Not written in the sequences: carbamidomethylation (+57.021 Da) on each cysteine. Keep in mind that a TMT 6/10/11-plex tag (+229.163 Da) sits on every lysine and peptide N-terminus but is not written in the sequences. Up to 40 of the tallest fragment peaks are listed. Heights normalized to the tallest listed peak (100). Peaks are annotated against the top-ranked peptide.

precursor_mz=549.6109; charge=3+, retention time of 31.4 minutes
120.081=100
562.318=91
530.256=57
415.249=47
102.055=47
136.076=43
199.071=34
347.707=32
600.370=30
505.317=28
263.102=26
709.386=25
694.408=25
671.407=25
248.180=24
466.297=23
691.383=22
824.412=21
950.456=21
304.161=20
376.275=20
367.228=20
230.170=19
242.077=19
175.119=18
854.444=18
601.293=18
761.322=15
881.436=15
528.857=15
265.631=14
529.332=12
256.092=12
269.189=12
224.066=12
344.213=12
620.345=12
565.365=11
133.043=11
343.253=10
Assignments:
  175.12 y1
  304.16 y2
  530.26 y4
  265.63 y4(2+)
  601.29 y5
  761.32 y6
  343.25 b1
  529.33 b2
  600.37 b3
  671.41 b4
  102.06 imm(E)
  133.04 imm(C(cam))
  230.17 tag ion
First choice: LWAATNCAPEER (99%)
PTMs: only the fixed ones | Elemental formula: C68[13C]4H112N19[15N]O22S | Calculated monoisotopic mass: 1645.8085 Da | Share of listed intensity explained: 29% | Bonds covered: 9 of 11 | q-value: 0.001 | Protein's organism: Oceanidesulfovibrio marinus | Neutral mass: 1645.811 Da | Cleavage: one end was not made by the enzyme

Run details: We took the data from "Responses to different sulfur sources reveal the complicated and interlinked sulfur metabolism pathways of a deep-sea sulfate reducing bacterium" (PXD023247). Species: Oceanidesulfovibrio marinus. Experimental condition: run type: fraction series; strain: CS1; material: cells. Digestion enzyme: trypsin. MS instrument: Q Exactive Plus | fragmentation: HCD.